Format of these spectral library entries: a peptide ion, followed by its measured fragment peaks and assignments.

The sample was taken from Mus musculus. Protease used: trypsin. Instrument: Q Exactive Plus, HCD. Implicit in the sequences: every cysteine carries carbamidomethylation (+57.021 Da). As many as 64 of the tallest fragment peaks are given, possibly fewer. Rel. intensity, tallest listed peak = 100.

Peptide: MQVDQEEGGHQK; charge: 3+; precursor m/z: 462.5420
101.071 18 immonium Q
102.055 44 immonium E
104.053 100 immonium M
110.072 26 immonium H
120.081 26
129.066 8
129.102 59 y1-H2O+
130.086 14 y1-NH3+
133.061 9
136.076 46
146.064 9
147.113 26 y1+
149.074 36
159.113 16
175.119 21
183.113 19
187.107 10
191.084 10
200.139 9
201.123 39
203.103 11
230.113 10
241.082 11
243.080 13 b2-NH3+
244.094 17 internal EGG
252.110 9 internal GGH
257.160 9 y2-H2O+
258.144 18 y2-NH3+
260.106 44 b2+
265.118 30
275.171 12 y2+
316.666 11
319.156 9 y6-H2O++
343.161 11 internal QVD
359.028 50
359.173 10 b3+
380.165 11 internal GGHQ
404.263 8
405.229 26
412.229 9 y3+
429.090 18
447.706 11 y8-H2O++
448.198 22 y8-NH3++
474.203 11 b4+
481.217 10
526.273 47 y5+
579.791 16
596.352 12
606.323 9
618.783 8 y11-H2O++
619.281 9 y11-NH3++
632.325 42
637.307 14 y6-H2O+
655.316 26 y6+
692.383 13
696.331 8
721.348 12
766.347 9 y7-H2O+
767.361 10
784.357 20 y7+
850.390 13
895.391 11 y8-NH3+
979.433 20
1027.444 15 y9+
Estimated probability: 0.99

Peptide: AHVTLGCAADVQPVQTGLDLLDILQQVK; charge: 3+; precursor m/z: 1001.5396
209.103 22 b2+
227.175 13 internal LL
228.134 20 internal VQ
229.118 14 internal LD
242.150 11 internal LQ
244.165 28
308.169 12 b3+
325.186 47 internal VQP
356.227 11 y6-NH3++
357.176 10 internal AADV
374.239 15 y3+
399.186 15
408.225 11
409.220 12 b4+
417.198 27
426.228 10
484.280 16
485.270 16 y4-NH3+
494.258 56
498.732 11 b10++
502.293 31 y4+
504.293 15 b5-H2O+
512.273 16
522.304 19 b5+
530.280 17
615.383 30 y5+
622.357 13
681.392 20
711.360 22 a7+
722.351 17
728.472 24 y6+
739.349 21 b7+
740.343 10
810.386 24 b8+
843.493 52 y7+
881.425 24 b9+
956.579 35 y8+
982.010 10
982.517 29
996.453 61 b10+
1036.570 18
1067.067 17
1067.570 32
1069.657 17 y9+
1095.521 56 b11+
1135.629 15
1151.579 11
1184.690 36 y10+
1186.687 11
1223.584 100 b12+
1266.665 12
1297.757 13 y11+
1354.789 37 y12+
1419.702 17 b14+
1455.834 34 y13+
1476.828 19
1477.798 13
1533.834 28
1566.868 15 y14-NH3+
1567.879 21 y14-NH3+ isotope
1646.838 13
1647.812 10
1780.029 19 y16+
1781.035 23 y16+ isotope
Estimated probability: 0.99